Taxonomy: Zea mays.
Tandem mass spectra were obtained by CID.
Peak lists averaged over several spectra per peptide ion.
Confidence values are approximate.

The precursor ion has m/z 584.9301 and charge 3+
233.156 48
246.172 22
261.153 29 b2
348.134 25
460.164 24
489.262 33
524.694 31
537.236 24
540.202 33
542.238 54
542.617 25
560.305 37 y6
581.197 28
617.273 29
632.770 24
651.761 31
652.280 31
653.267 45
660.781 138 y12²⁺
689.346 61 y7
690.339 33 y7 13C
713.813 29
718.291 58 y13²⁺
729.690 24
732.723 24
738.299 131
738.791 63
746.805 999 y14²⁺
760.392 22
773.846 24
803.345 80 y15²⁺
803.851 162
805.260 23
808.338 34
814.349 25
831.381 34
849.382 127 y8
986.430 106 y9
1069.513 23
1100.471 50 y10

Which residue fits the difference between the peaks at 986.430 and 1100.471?
The separation is 114.041, consistent with asparagine (N) at residue mass 114.043.

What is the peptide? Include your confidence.
FIGDGYNHC[+57.0215]EASGLGR
Probability: 99%